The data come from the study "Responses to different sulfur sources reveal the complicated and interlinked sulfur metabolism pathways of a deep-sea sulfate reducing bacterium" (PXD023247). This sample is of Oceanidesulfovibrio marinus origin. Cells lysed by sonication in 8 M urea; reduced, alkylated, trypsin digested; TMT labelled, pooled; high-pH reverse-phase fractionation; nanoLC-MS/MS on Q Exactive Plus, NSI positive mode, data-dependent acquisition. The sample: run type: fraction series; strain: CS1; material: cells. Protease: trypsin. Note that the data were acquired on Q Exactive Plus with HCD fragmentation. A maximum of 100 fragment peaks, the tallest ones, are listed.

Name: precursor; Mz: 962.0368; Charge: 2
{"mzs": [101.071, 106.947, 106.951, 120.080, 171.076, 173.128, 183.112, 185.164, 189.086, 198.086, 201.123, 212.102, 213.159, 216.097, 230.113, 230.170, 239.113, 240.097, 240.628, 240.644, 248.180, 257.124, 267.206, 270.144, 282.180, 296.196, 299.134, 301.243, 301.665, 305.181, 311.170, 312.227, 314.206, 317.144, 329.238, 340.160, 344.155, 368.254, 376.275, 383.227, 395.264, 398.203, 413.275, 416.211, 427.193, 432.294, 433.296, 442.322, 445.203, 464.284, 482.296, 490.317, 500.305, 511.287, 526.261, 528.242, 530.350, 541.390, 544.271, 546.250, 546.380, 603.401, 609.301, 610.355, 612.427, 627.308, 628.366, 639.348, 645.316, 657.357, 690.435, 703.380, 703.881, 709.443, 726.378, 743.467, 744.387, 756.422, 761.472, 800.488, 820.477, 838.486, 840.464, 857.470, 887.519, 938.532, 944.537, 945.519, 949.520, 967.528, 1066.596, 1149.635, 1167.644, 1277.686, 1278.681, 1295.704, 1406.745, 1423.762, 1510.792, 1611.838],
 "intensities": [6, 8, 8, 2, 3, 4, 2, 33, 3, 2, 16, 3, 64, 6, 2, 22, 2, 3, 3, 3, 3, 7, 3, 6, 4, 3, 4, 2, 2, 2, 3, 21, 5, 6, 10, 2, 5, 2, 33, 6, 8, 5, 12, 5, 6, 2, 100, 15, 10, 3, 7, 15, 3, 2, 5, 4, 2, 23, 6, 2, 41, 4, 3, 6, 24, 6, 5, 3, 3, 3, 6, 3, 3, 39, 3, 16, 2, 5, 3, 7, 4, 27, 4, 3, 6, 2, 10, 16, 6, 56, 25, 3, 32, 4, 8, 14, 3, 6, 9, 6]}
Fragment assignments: 376.275 y1 +K(+229.16), 433.296 y2 +G, 546.380 y3 +I, 709.443 y4 +Y, 838.486 y5 +E, 967.528 y6 +E, 1066.596 y7 +V, 1167.644 y8 +T, 1295.704 y9 +Q, 1423.762 y10 +Q, 1510.792 y11 +S, 1611.838 y12 +T, 213.159 b2 +VI, 312.227 b3 +V, 413.275 b4 +T, 500.305 b5 +S, 628.366 b6 +Q, 756.422 b7 +Q, 857.470 b8 +T, 820.477 y5-H2O, 949.520 y6-H2O, 1149.635 y8-H2O, 1277.686 y9-H2O, 1278.681 y9-NH3, 639.348 y9-H2O²⁺, 1406.745 y10-NH3, 703.380 y10-H2O²⁺, 395.264 b4-H2O, 482.296 b5-H2O, 610.355 b6-H2O, 938.532 b9-H2O, 185.164 a2, 171.076 internal-TS-H2O, 173.128 internal-VT-CO, 183.112 internal-VT-H2O, 189.086 internal-TS, 198.086 internal-SQ-H2O, 201.123 internal-VT, 212.102 internal-QT-H2O, 216.097 internal-SQ, 230.113 internal-QT, 257.124 internal-QQ, 296.196 internal-IVT-H2O, 299.134 internal-TSQ-H2O, 314.206 internal-IVT, 317.144 internal-TSQ, 344.155 internal-SQQ, 416.211 internal-VTSQ, 445.203 internal-TSQQ, 101.071 imm(Q), 230.170 whole tag, 703.881 y10-H2O²⁺ M+1
Peptide: VIVTSQQTVEEYIGK(+229.16)
Confidence: 99%
Formula: C83[13C]4H144N19[15N]O28
Theoretical neutral mass: 1922.0563 Da
Mass error: +1.4 ppm
Matched intensity: 71%
Backbone bonds with an ion: 13 of 14
Source protein: Uncharacterized protein (DQK91_02315, A0A6P1ZLU3)
Species: Oceanidesulfovibrio marinus
Measured neutral mass: 1922.059 Da
Residues whose order the peaks leave open: V1-I2